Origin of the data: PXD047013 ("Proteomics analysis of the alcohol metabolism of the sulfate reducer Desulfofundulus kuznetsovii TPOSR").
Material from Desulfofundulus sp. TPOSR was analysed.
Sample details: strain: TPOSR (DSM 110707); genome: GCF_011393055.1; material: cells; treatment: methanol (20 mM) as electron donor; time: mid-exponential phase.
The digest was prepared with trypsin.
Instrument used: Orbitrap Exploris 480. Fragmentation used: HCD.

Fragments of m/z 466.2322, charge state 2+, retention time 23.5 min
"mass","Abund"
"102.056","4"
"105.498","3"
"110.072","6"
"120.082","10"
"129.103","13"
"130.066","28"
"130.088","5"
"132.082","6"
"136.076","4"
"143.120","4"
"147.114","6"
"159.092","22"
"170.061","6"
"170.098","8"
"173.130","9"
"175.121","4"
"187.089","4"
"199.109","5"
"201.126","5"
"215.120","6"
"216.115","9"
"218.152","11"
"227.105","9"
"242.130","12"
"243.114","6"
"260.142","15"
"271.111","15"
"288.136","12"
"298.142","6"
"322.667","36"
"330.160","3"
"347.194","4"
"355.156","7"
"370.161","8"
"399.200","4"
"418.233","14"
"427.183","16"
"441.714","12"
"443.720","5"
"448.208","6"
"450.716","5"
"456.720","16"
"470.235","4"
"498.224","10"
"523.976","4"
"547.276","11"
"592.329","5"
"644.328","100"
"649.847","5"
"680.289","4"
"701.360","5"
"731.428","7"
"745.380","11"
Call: WTPEAEAK [0.99]
PTMs: none
Precursor error: +5.5 ppm
Explained intensity: 57%
Backbone bonds with an ion: 7 of 7
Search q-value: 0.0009
Measured neutral mass: 930.450 Da
Peptide ends: one end was not made by the enzyme
Order taken from the database: none
Explained peaks: 644.328 y6, 322.667 y6^2, 159.092 imm(W), 427.183 int PEAE, 260.142 a2, 418.233 y4, 129.103 y1-18, 288.136 b2, 218.152 y2, 547.276 y5, 745.380 y7, 498.224 int PEAEA, 227.105 int PE, 298.142 int PEA, 147.114 y1, 199.109 int TP, 201.126 y2-17, 130.088 y1-17, 347.194 y3, 102.056 imm(E)